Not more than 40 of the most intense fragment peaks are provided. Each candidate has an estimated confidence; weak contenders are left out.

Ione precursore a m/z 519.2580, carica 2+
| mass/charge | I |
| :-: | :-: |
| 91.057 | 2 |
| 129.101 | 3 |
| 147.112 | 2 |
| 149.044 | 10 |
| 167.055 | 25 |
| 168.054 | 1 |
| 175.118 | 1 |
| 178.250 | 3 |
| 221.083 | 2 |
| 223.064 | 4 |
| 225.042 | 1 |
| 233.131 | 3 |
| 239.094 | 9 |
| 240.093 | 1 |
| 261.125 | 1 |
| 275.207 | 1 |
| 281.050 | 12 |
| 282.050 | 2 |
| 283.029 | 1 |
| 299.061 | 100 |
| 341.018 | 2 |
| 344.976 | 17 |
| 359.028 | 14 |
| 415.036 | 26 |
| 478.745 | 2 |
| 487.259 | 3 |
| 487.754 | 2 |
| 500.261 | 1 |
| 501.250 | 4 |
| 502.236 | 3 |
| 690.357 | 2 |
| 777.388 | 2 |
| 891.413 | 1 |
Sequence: M[Oxidation]LSDHYKK (prob. 90%)
Elemental formula: C45H72N12O14S | Theoretical neutral mass: 1036.5012 Da | Intensity explained: 7% | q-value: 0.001 | Precursor neutral mass: 1036.501 Da | Order not shown by the fragments: M1-L2, D4-Y6
Marked peaks: 129.101 is y1-H2O | 147.112 is y1 | 233.131 is a2 | 261.125 is b2 | 275.207 is y2 | 487.259 is prec-CH4SO^2+ | 690.357 is y5 | 777.388 is y6 | 891.413 is b7

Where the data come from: Proteins were subjected to digestion with trypsin. The peptide ions were fragmented by HCD.